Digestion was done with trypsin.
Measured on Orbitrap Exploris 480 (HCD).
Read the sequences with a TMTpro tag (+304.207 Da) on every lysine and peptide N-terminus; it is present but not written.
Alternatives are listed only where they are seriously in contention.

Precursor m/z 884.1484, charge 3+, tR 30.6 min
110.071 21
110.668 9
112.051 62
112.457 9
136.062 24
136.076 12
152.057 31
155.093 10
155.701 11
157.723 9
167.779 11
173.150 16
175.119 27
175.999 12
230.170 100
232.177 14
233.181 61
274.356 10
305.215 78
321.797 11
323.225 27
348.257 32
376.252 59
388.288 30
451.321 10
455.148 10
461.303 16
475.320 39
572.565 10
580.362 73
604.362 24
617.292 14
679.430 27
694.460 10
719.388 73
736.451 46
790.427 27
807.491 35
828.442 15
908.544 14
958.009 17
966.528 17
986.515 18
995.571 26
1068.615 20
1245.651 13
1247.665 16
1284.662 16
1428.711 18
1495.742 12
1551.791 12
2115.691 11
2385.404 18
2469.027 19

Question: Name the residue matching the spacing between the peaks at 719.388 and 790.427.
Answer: The spacing of 71.039 matches alanine (A), whose residue mass is 71.037.

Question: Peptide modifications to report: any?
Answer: The answer is no.

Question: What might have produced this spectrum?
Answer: AVEDAKGSSSDSTAGVKE
Conf.: secure

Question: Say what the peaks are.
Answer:
580.362	y2
679.430	y3
736.451	y4
807.491	y5
908.544	y6
995.571	y7
1284.662	y10
1428.711	y12
966.528	y14(2+)
376.252	b1
475.320	b2
604.362	b3
719.388	b4
790.427	b5
828.442	b11(2+)
958.009	b14(2+)
986.515	b15(2+)
348.257	a1
305.215	intact tag

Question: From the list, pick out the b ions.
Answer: b1, b2, b3, b4, b5, b11, b14 and b15.

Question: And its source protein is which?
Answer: Actin-histidine N-methyltransferase (SETD3, Q86TU7), residues 577 to 594.

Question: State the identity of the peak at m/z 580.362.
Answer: The peak at m/z 580.362 is y2: the last 2 residues (KE), charge 1+.

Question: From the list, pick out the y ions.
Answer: y2, y3, y4, y5, y6, y7, y10, y12 and y14.